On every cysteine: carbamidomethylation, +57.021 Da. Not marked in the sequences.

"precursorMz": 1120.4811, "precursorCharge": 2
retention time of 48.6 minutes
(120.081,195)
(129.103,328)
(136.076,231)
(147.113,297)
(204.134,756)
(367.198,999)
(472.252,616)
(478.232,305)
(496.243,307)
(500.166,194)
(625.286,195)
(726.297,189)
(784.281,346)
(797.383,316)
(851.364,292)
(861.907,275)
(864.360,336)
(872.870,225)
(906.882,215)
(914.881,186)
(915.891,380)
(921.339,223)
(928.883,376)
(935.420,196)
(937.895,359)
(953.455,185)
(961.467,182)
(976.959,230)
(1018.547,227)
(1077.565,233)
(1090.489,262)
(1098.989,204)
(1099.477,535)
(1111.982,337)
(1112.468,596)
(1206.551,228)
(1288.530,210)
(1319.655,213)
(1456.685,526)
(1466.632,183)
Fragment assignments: 367.198 = y3, 204.134 = y2, 1456.685 = y11, 928.883 = b14-NH3^2, 784.281 = b6, 1111.982 = prec-NH3^2, 864.360 = b13-NH3^2, 129.103 = y1-H2O, 797.383 = y12^2, 496.243 = y4, 478.232 = y4-H2O, 147.113 = y1, 861.907 = y13^2, 136.076 = Imm-Y, 976.959 = y15^2, 1206.551 = y9, 872.870 = b13^2, 921.339 = b7, 1319.655 = y10, 1288.530 = b10-NH3, 935.420 = y7, 120.081 = Imm-F, 625.286 = y5, 500.166 = b4-H2O, 726.297 = b11-NH3^2
Suggested sequence: [+43.0058]-EDTEEHHLRDYFEEYGK
Conf.: 99%
Runners-up: none
Precursor mass error: +1.0 ppm
Intensity explained: 63%
Cleavages seen: 12 of 16
Organism: Homo sapiens
Measured neutral mass: 2238.948 Da

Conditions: The sample was sourced from Homo sapiens. Sample conditions: clinical group: histologically normal; time: adult; material: monocytes; extract: basic reversed-phase peptide fractionation; method: basic reversed-phase fractionation, LTQ Orbitrap Elite; fraction: 25. For digestion, trypsin was used. Precursor fragmentation: HCD.